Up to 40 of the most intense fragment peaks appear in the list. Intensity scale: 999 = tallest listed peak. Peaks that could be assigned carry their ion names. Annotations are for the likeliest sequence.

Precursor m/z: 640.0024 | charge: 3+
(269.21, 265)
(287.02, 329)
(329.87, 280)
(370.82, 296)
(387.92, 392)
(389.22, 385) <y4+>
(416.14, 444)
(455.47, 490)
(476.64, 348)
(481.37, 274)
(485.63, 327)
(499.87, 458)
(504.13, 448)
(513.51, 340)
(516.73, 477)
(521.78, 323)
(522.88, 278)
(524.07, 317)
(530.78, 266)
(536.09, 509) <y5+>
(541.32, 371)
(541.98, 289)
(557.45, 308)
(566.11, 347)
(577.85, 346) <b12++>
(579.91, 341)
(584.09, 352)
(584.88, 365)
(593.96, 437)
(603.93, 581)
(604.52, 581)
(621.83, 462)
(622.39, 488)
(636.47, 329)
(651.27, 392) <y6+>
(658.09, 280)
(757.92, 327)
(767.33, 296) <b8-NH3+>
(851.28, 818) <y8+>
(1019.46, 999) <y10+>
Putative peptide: AGSVEVKIDPASIDFGNAK, high, 90%
Elemental formula: C84H136N22O29
Calculated monoisotopic mass: 1916.9844 Da
Backbone bonds with an ion: 6 of 18
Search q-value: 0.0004
Taxon: Cupriavidus necator
Measured neutral mass: 1916.985 Da
Order taken from the database: A1-D9, P10-A11, G16-K19

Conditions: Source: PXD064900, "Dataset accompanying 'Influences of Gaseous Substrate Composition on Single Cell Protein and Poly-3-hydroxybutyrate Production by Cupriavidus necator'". The sample is from Cupriavidus necator H16. Proteolytic enzyme: trypsin. Recorded on Orbitrap Fusion Lumos. Fragments were measured at unit resolution, so match them within 0.5 m/z.